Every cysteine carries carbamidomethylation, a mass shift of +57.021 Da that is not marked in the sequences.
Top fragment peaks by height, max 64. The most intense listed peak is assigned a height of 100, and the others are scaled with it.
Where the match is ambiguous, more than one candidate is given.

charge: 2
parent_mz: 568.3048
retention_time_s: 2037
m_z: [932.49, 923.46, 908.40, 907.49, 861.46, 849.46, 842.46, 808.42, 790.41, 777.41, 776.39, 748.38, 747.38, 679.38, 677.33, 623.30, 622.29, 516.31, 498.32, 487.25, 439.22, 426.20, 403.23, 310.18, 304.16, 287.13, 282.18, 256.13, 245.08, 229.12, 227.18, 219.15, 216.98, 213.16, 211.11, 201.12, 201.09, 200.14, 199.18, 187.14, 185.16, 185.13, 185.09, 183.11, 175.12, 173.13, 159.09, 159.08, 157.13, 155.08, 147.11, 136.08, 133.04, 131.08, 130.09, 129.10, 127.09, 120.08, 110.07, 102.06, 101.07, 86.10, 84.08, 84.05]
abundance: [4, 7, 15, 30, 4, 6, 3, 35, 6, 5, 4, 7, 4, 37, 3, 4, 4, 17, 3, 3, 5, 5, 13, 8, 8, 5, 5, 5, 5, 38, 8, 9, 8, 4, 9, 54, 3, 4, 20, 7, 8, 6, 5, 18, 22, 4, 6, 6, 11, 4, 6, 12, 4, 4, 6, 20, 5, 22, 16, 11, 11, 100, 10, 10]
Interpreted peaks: 175.12 y1 +R, 304.16 y2 +E, 403.23 y3 +V, 516.31 y4 +L, 679.38 y5 +Y, 808.42 y6 +E, 907.49 y7 +V, 229.12 b2 +EV, 287.13 y2-NH3, 790.41 y6-H2O, 211.11 b2-H2O, 310.18 b3-H2O, 439.22 b4-H2O, 102.06 a1, 201.12 a2, 185.16 int. LV-CO, 213.16 int. LV, 84.05 imm(E-H2O), 86.10 imm(L/I), 136.08 imm(Y)
Best hit: EVVEYLVER [0.99]
PTMs: none; Elemental formula: C51H82N12O17; Monoisotopic mass: 1134.5921 Da; Intensity explained: 58%; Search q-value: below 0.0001; Residues whose order the peaks leave open: E1-V2

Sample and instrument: Derived from Giardia duodenalis assemblage B. Recorded for this sample: strain: WBC6; material: trophozoites; genotype: wild type (untransfected); medium: modified TYI-S-33. The proteins were cleaved with trypsin. Peptides were fragmented with HCD and the spectra were recorded on Q Exactive HF.